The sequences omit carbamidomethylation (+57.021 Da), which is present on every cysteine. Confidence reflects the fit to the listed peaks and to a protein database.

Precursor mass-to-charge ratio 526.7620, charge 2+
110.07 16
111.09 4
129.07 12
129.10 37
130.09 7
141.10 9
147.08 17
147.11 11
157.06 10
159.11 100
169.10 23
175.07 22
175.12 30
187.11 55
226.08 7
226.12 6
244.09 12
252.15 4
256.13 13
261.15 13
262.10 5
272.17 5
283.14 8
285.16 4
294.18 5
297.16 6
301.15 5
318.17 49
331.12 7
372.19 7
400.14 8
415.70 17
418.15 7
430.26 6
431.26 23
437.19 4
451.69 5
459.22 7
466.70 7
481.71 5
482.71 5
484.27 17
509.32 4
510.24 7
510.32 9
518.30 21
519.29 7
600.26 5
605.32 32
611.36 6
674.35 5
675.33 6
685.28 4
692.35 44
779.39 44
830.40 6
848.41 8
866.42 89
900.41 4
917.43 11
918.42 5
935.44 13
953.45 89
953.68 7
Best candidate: VSSSSSSLGNK
Match probability: 99%
Mods: none | Calculated mass: 1051.5146 Da | Precursor mass error: -4.9 ppm | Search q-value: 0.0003 | From protein: Zinc finger C2HC domain-containing protein 1A (ZC2HC1A, Q96GY0) | Position in protein: 208-218 | Organism: Homo sapiens | Order not shown by the fragments: none
Ion assignments: a2 = 159.11; y9 = 866.42; y10 = 953.45; b2 = 187.11; y3 = 318.17; y7 = 692.35; y8 = 779.39; y1-H2O = 129.10; y6 = 605.32; y4 = 431.26; b2-H2O = 169.10; internal SS = 175.07; internal SS-CO = 147.08; y2 = 261.15; y10-H2O = 935.44; b3-H2O = 256.13; internal SSS-H2O = 244.09; y1 = 147.11; internal SS-H2O = 157.06; y9-H2O = 848.41; y1-NH3 = 130.09; internal SLGN = 372.19; y7-NH3 = 675.33; y7-H2O = 674.35; y3-NH3 = 301.15; internal SSS = 262.10

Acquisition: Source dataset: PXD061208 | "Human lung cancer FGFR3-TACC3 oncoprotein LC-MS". Organism: Homo sapiens. The study looks for interaction partners that may mediate oncogenesis driven by the FGFR3-TACC3 fusion in lung cancer. FLAG immunoprecipitates from A549 cells expressing FGFR3 or one of two FGFR3-TACC3 fusion variants (FTS, FTL) were analysed by label-free quantitative proteomics. Sample conditions: strain: A549; material: cell lysate immunoprecipitate; genotype: FGFR3 overexpression; extract: anti-FLAG immunoprecipitation. Digestion enzyme: trypsin. The mass spectrometer used was Orbitrap Exploris 480, with HCD as the fragmentation method.